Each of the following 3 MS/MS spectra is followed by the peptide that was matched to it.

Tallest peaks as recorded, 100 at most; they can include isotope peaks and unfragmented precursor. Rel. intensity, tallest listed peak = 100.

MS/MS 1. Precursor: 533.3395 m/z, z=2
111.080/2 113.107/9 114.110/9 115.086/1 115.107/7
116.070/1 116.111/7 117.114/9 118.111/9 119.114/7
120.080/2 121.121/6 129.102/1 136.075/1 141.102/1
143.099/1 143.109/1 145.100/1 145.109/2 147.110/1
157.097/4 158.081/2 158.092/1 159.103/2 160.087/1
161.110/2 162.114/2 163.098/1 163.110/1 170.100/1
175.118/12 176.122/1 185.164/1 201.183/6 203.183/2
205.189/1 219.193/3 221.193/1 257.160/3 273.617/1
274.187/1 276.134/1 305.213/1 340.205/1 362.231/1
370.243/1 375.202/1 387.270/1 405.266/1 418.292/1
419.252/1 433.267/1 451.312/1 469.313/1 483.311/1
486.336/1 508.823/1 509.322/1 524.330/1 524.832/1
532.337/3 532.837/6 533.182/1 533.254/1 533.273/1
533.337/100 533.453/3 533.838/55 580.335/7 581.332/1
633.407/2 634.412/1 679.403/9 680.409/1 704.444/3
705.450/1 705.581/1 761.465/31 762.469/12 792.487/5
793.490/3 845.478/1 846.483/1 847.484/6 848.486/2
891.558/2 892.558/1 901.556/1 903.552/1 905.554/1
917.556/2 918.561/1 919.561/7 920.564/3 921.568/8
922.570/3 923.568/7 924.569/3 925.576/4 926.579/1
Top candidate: (itraq8)-GAFVLVR (99%)
Labelled peaks:
mz,ion
113.11,reporter
114.11,reporter
115.11,reporter
116.11,reporter
117.11,reporter
118.11,reporter
119.11,reporter
121.12,reporter
158.09,y1-NH3
175.12,y1
176.12,y1 isotope
257.16,y2-NH3
274.19,y2
305.21,whole tag
362.23,b1
370.24,y3-NH3
387.27,y3
433.27,b2
469.31,y4-NH3
486.34,y4
524.33,precursor-H2O++
524.83,precursor-H2O++ isotope
533.34,precursor++
533.84,precursor++ isotope
580.34,b3
581.33,b3 isotope
633.41,y5
634.41,y5 isotope
679.40,b4
680.41,b4 isotope
704.44,y6
705.45,y6 isotope
792.49,b5
793.49,b5 isotope
891.56,b6
892.56,b6 isotope

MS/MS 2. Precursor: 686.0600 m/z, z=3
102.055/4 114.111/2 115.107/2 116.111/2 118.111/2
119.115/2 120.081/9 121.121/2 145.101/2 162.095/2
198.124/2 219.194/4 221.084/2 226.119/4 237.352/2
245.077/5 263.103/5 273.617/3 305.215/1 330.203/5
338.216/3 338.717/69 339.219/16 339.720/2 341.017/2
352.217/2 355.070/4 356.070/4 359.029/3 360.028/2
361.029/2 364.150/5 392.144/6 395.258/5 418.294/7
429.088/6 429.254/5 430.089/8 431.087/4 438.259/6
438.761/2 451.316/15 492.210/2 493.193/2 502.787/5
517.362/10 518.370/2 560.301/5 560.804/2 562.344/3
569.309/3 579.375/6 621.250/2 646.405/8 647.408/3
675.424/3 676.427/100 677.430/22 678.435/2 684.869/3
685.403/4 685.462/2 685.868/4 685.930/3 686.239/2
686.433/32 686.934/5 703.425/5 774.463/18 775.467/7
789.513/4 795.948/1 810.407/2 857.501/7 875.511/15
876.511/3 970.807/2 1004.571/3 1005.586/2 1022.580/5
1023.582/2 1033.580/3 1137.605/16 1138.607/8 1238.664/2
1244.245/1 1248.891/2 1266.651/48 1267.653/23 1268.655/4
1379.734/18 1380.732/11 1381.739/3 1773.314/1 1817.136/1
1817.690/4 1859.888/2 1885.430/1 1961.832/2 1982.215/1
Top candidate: (itraq8)-LVEGATFDELPQK(itraq8) via the M+1 peak (99%)
Labelled peaks:
mz,ion
102.06,imm(E)
114.11,reporter
115.11,reporter
116.11,reporter
118.11,reporter
119.12,reporter
121.12,reporter
198.12,int(PQ-CO)
226.12,int(PQ)
245.08,int(DE)
263.10,int(FD)
305.22,whole tag
330.20,y3-NH3++
338.72,y3++
339.22,y3++ isotope
339.72,y3++ 2nd isotope
364.15,int(TFD)
392.14,int(FDE)
395.26,y4++
418.29,b1
451.32,y1
493.19,int(TFDE)
517.36,b2
518.37,b2 isotope
562.34,y2-NH3
579.38,y2
646.41,b3
647.41,b3 isotope
675.42,a4
676.43,y3
677.43,y3 isotope
678.44,y3 2nd isotope
703.43,b4
774.46,b5
775.47,b5 isotope
789.51,y4
857.50,b6-H2O
875.51,b6
876.51,b6 isotope
1004.57,b7-H2O
1005.59,b7-H2O isotope
1022.58,b7
1023.58,b7 isotope
1033.58,y6
1137.61,b8
1138.61,b8 isotope
1238.66,a9
1266.65,b9
1267.65,b9 isotope
1268.66,b9 2nd isotope
1379.73,b10
1380.73,b10 isotope
1381.74,b10 2nd isotope

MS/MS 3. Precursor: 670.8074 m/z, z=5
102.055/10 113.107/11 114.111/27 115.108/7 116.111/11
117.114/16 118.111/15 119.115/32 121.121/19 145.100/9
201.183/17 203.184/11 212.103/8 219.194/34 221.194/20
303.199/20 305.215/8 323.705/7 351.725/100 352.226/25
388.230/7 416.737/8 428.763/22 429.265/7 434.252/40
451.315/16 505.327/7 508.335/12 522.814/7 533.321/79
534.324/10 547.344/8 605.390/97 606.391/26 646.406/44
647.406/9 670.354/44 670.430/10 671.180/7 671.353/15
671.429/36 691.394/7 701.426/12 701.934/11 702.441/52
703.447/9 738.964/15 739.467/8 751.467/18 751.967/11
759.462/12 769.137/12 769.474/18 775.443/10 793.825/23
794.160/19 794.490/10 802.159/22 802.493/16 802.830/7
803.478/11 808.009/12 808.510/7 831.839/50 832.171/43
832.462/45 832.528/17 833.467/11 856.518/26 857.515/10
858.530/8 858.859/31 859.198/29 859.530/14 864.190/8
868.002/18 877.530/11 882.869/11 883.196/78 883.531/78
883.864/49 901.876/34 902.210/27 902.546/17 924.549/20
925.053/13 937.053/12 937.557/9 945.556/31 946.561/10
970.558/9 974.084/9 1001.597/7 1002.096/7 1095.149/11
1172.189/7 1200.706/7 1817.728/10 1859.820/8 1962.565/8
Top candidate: (itraq8)-EVIEGIVK(itraq8)EELVK(itraq8)NPGPPGK(itraq8) via the M+1 peak (99%)
Labelled peaks:
mz,ion
102.06,imm(E)
113.11,reporter
114.11,reporter
115.11,reporter
116.11,reporter
117.11,reporter
118.11,reporter
119.12,reporter
121.12,reporter
212.10,int(NP)
303.20,y3++
305.22,whole tag
351.73,y4++
352.23,y4++ isotope
428.76,y6++
429.27,y6++ isotope
434.25,b1
451.32,y1
505.33,a2
508.34,y2
533.32,b2
534.32,b2 isotope
547.34,int(K(itraq8)N)
605.39,y3
606.39,y3 isotope
646.41,b3
647.41,b3 isotope
691.39,int(K(itraq8)EE)
701.43,int(K(itraq8)NPG)
702.44,y4
703.45,y4 isotope
738.96,b8++
739.47,b8++ isotope
751.47,y9++
751.97,y9++ isotope
759.46,y5
769.14,y13+++
769.47,y13+++ isotope
775.44,b4
793.83,b13+++
794.16,b13+++ isotope
794.49,b13+++ 2nd isotope
802.16,y14+++
802.49,y14+++ isotope
802.83,y14+++ 2nd isotope
803.48,b9++
808.01,y10++
808.51,y10++ isotope
831.84,b14+++
832.17,b14+++ isotope
832.46,b5
833.47,b5 isotope
856.52,y6
857.52,y6 isotope
858.53,y6 2nd isotope
858.86,y16+++
859.20,y16+++ isotope
859.53,y16+++ 2nd isotope
864.19,b15+++
868.00,b10++
883.20,b16+++
883.53,b16+++ isotope
883.86,b16+++ 2nd isotope
901.88,y17+++
902.21,y17+++ isotope
902.55,y17+++ 2nd isotope
924.55,b11++
925.05,b11++ isotope
937.05,y12++
937.56,y12++ isotope
945.56,b6
946.56,b6 isotope
970.56,y7
974.08,b12++

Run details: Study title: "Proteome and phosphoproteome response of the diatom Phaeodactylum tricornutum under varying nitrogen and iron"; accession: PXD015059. Sample: Phaeodactylum tricornutum. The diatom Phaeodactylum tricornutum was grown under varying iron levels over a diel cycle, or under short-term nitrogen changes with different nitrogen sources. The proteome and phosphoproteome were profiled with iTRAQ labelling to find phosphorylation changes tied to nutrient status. Mass spectrometer used: LTQ Orbitrap Velos.